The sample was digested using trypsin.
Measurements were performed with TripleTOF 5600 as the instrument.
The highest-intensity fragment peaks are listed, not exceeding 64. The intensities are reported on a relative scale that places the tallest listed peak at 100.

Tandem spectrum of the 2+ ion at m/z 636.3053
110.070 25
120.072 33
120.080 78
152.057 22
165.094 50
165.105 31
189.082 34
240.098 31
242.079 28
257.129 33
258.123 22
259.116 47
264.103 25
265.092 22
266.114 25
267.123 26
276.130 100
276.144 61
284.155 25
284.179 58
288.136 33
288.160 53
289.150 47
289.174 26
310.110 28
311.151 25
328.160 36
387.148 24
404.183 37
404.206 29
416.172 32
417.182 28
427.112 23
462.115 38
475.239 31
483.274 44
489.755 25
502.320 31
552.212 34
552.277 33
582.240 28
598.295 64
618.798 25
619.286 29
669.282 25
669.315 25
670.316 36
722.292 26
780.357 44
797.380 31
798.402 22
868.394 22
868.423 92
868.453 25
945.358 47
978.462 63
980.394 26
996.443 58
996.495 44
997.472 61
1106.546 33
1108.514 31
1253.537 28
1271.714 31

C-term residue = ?
Lysine [K].

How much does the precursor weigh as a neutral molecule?
From (m/z − 1.00728) × 2 we get 1270.596 Da.

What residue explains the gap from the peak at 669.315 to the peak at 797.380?
For a gap of 128.065, the match is glutamine (Q), with residue mass 128.059.

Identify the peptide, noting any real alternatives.
FQQAQADAQHK [near certain]

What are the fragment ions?
imm H at 110.070; imm F at 120.080; b2-H2O at 258.123; b2-NH3 at 259.116; b2 at 276.130; y2 at 284.179; internal QQA at 328.160; b3 at 404.183; b4 at 475.239; y4 at 483.274; y9-H2O++ at 489.755; y5 at 598.295; y6 at 669.315; y7-NH3 at 780.357; y7 at 797.380; y8 at 868.423; y9-H2O at 978.462; y9 at 996.495; y10-H2O at 1106.546; b10-NH3 at 1108.514

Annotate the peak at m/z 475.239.
m/z 475.239 corresponds to b4, i.e. the first 4 residues (FQQA), charge 1+.

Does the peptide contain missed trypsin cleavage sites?
Zero.